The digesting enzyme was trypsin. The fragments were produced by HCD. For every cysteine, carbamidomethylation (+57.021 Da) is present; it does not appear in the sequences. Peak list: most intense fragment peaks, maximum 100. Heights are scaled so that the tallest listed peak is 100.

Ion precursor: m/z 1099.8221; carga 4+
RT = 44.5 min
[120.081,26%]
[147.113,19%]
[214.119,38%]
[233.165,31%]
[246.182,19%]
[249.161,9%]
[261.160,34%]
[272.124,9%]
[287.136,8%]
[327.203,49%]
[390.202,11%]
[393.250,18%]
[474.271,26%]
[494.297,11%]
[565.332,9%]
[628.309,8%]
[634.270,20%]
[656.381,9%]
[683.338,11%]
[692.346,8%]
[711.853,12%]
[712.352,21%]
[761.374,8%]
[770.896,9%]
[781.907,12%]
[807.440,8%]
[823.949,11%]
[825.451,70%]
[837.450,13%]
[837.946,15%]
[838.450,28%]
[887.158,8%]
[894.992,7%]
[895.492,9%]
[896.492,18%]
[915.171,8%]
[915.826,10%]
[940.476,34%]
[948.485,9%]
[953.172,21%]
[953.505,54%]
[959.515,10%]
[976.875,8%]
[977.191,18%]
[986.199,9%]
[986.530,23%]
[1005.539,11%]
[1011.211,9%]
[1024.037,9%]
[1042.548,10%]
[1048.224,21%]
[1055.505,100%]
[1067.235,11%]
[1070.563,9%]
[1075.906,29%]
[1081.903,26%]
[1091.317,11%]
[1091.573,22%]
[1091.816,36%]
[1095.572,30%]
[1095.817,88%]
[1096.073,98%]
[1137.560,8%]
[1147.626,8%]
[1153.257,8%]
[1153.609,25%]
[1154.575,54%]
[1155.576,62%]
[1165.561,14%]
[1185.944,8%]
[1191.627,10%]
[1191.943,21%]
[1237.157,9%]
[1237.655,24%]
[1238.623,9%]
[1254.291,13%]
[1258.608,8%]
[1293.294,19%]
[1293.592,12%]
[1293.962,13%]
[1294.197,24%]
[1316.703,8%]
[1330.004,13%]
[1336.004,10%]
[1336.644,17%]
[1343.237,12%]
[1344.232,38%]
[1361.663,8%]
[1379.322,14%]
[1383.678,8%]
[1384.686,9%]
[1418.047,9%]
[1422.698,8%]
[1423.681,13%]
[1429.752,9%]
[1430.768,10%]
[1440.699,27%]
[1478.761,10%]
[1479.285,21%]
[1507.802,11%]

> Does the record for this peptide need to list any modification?
Yes, it is modified: carbamylation on the N-terminus.

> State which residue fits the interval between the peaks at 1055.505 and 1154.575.
The separation is 99.070, consistent with valine (V) at residue mass 99.068.

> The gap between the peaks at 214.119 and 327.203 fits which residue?
The match is leucine or isoleucine (L/I): gap 113.084, residue mass 113.084.

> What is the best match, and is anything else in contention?
* [Carbamyl]-AVLFCLSEDKKNIILEEGKEILVGDVGQTVDDPYATFVK (very high)

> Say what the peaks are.
120.081 immonium F | 147.113 y1 | 214.119 b2 | 246.182 y2 | 272.124 internal VGD | 287.136 internal GQT | 327.203 b3 | 393.250 y3 | 474.271 b4 | 494.297 y4 | 565.332 y5 | 628.309 y11^2+ | 683.338 y12-H2O^2+ | 692.346 y12^2+ | 711.853 y13-H2O^2+ | 807.440 y7-H2O | 825.451 y7 | 837.946 b14^2+ | 838.450 b14^2+ 13C | 940.476 y8 | 953.172 b25^3+ | 953.505 b25^3+ 13C | 986.199 b26^3+ | 986.530 b26^3+ 13C | 1055.505 y9 | 1095.572 precursor-NH3^4+ | 1095.817 precursor-NH3^4+ 13C | 1096.073 precursor-NH3^4+ 13C2 | 1154.575 y10 | 1155.576 y10 13C | 1237.157 b21^2+ | 1237.655 b21^2+ 13C | 1343.237 b23^2+ | 1383.678 y12 | 1384.686 y12 13C | 1422.698 y13-H2O | 1423.681 y13-NH3 | 1440.699 y13

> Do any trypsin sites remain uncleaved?
3, after K10, K11 and K19.